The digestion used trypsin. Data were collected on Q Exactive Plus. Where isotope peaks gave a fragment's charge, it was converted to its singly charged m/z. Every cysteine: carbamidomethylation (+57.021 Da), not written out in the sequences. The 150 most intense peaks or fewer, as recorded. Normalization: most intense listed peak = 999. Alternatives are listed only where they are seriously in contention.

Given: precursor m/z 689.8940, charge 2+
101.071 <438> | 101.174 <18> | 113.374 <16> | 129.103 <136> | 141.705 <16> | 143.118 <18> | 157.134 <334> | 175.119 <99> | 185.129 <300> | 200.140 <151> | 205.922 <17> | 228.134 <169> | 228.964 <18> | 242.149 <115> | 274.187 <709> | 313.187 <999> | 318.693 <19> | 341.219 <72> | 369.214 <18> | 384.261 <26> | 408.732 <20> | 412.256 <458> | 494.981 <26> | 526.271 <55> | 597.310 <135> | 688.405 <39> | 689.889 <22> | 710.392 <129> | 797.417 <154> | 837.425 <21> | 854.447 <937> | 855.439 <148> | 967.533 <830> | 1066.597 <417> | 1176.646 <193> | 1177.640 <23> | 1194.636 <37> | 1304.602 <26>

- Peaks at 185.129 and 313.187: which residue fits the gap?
  Taking the difference yields 128.058, in agreement with glutamine (Q), residue mass 128.059.

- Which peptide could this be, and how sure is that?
  AIQVLGSIAHDVR (prob. 99%)

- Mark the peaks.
  101.071	imm Q
157.134	a2
175.119	y1
185.129	b2
200.140	int. QV-28
228.134	int. QV
242.149	int. IQ
274.187	y2
313.187	b3
341.219	int. IQV
384.261	a4
412.256	b4
526.271	y4
597.310	y5
689.889	prec^2
710.392	y6
837.425	y8-17
854.447	y8
967.533	y9
1066.597	y10
1176.646	y11-18
1177.640	y11-18 iso1